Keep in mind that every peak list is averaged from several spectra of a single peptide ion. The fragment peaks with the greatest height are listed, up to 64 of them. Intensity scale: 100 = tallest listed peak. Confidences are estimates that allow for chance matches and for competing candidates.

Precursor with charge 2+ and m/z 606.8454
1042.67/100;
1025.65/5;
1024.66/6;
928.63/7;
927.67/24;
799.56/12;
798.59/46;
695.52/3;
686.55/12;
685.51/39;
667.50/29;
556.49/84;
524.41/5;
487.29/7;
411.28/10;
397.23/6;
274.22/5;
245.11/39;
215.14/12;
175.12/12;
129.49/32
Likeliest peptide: AVDEIEPALKK
Confidence: 99%
PTMs: none
Elemental formula: C54H93N13O18
Bonds covered: 5 of 10
Stretches of unproven order: A1-V2, P7-K11
Matched peaks: 397.23: b4-H2O+, 556.49: y5+, 667.50: y6-H2O+, 685.51: y6+, 686.55: y6+ isotope, 798.59: y7+, 799.56: y7+ isotope, 927.67: y8+, 928.63: y8+ isotope, 1024.66: y9-H2O+, 1042.67: y9+

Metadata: Biological source: Zea mays. Which fragmentation method? HCD. Fragment m/z values are accurate only to about 0.5.